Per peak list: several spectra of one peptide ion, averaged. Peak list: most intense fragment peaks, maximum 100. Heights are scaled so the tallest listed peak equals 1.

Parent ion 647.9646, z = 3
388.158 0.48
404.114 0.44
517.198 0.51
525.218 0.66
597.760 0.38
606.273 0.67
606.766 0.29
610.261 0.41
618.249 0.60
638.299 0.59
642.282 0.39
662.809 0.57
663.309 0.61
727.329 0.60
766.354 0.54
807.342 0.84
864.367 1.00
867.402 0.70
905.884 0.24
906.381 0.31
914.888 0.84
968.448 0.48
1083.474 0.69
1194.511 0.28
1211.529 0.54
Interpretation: ITNC(+57.02)EIQDTTQIHTHM - very strong, 99%
Molecular formula: C79H128N24O29S2
Explained intensity: 100%
Cleavages seen: 13 of 15
Stretches of unproven order: T14-M16
Assignments: 388.16 y3+ | 404.11 internal NC(+57.02)E | 517.20 internal NC(+57.02)EI | 525.22 y4+ | 597.76 y10-NH3++ | 606.27 y10++ | 606.77 y10++ iso1 | 610.26 y15+++ | 618.25 b5+ | 638.30 y5+ | 642.28 precursor-NH3+++ | 662.81 y11++ | 663.31 y11++ iso1 | 727.33 y12++ | 766.35 y6+ | 807.34 y13++ | 864.37 y14++ | 867.40 y7+ | 905.88 y15-H2O++ | 906.38 y15-NH3++ | 914.89 y15++ | 968.45 y8+ | 1083.47 y9+ | 1194.51 y10-NH3+ | 1211.53 y10+

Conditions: The sample material stems from Zea mays. MS/MS fragmentation: CID.